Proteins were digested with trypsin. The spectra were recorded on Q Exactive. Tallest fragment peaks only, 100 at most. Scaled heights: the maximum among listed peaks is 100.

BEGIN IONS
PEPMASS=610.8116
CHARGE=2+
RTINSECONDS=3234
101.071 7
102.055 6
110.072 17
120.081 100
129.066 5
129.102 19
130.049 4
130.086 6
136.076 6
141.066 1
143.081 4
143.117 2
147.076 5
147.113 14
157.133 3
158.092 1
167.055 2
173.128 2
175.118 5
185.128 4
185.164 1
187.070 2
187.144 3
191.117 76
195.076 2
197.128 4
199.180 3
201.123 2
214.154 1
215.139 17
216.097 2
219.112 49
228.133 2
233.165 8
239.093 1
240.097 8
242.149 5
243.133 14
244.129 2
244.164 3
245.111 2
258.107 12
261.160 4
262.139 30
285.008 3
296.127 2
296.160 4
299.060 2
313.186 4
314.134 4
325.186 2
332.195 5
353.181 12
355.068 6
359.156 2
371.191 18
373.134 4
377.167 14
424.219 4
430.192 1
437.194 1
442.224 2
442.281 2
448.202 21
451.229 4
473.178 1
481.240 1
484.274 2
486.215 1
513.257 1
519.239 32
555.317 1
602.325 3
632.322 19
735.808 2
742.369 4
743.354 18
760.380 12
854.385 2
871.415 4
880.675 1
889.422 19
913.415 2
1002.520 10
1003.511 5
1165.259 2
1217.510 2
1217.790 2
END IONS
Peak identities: y1 (147.113), y2 (262.139), y3 (377.167), y4 (448.202), y5 (519.239), y6 (632.322), y7 (760.380), y8 (889.422), b2 (219.112), b3 (332.195), y1-H2O (129.102), y1-NH3 (130.086), y2-H2O (244.129), y2-NH3 (245.111), y3-H2O (359.156), y4-H2O (430.192), y7-H2O (742.369), y7-NH3 (743.354), y8-H2O (871.415), a2 (191.117), internal AA (143.081), internal LA-CO (157.133), internal LA (185.128), internal AD (187.070), internal QL-CO (214.154), internal LE-CO (215.139), internal FL-CO (233.165), internal EQ-H2O (240.097), internal QL (242.149), internal LE (243.133), internal EQ (258.107), internal FL (261.160), internal QLA (313.186), internal LEQ-H2O (353.181), internal LEQ (371.191), internal AADD (373.134), internal LEQL (484.274), immonium Q (101.071), immonium E (102.055), immonium F (120.081)
ID: AFLEQLAADDK (very strong)
Mods: none
Theoretical neutral mass: 1219.6085 Da
Precursor mass error: +0.1 ppm
Share of listed intensity explained: 80%
Bonds covered: 9 of 10
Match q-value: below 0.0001
Residues whose order the peaks leave open: A1-F2